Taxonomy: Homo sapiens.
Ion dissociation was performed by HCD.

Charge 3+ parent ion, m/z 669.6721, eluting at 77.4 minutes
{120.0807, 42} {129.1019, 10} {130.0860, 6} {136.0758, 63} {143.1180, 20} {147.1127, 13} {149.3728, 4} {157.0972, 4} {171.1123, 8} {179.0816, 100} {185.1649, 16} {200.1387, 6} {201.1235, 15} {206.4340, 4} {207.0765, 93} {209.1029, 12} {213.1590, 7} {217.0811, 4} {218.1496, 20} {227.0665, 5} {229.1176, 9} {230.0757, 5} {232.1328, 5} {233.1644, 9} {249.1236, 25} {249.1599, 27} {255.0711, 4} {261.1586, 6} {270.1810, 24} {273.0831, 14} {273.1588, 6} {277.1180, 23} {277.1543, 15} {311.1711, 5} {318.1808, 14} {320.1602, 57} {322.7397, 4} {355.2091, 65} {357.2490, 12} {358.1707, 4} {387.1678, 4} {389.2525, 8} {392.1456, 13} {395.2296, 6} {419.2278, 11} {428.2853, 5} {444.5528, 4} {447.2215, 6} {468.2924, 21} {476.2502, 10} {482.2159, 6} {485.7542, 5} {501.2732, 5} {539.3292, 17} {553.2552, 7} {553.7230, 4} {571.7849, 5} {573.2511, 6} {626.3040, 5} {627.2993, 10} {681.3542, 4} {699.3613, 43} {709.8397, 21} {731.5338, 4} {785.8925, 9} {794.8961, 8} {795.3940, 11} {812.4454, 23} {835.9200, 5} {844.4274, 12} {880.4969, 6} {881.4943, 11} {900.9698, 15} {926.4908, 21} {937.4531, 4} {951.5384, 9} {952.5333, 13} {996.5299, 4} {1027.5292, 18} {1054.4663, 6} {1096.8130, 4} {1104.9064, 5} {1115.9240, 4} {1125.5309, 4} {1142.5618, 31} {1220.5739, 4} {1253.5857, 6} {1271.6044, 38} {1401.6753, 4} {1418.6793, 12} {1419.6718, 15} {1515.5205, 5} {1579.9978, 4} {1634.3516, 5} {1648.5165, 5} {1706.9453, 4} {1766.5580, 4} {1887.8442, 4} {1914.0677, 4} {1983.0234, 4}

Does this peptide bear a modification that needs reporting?
Yes, specifically carbamylation on the N-terminus and carbamidomethylation on C12.

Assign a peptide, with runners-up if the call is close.
1. (carb)-YLVGLFEDTNLC(cam)AIHAK, 0.99

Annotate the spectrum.
147.1127 y1 | 218.1496 y2 | 355.2091 y3 | 468.2924 y4 | 539.3292 y5 | 699.3613 y6 | 812.4454 y7 | 926.4908 y8 | 1027.5292 y9 | 1142.5618 y10 | 571.7849 y10 2+ | 1271.6044 y11 | 1418.6793 y12 | 709.8397 y12 2+ | 794.8961 y14 2+ | 844.4274 y15 2+ | 900.9698 y16 2+ | 207.0765 b1 | 320.1602 b2 | 419.2278 b3 | 476.2502 b4 | 129.1019 y1-H2O | 130.0860 y1-NH3 | 200.1387 y2-H2O | 201.1235 y2-NH3 | 1125.5309 y10-NH3 | 1253.5857 y11-H2O | 627.2993 y11-H2O 2+ | 785.8925 y14-H2O 2+ | 835.9200 y15-NH3 2+ | 179.0816 a1 | 143.1180 internal GL-CO | 157.0972 internal VG | 171.1123 internal GL | 185.1649 internal LV-CO | 209.1029 internal HA | 213.1590 internal LV | 217.0811 internal DT | 233.1644 internal LF-CO | 249.1236 internal FE-CO | 261.1586 internal LF | 270.1810 internal LVG | 277.1180 internal FE | 318.1808 internal GLF | 392.1456 internal FED | 447.2215 internal GLFE | 482.2159 internal C(cam)AIH | 120.0807 immonium F | 136.0758 immonium Y | 795.3940 y14 2+ isotope | 1419.6718 y12 isotope

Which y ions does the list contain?
y1, y2, y3, y4, y5, y6, y7, y8, y9, y10, y11, y12, y14, y15 and y16.

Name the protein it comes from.
Histone H3.3 (H3-3A, P84243), residues 100 to 116; the same sequence is also encoded elsewhere (other genes: 3).

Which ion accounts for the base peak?
The ion at m/z 179.0816 is a1, corresponding to the first residue (Y), charge 1+, minus CO.

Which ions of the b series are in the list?
b1, b2, b3 and b4.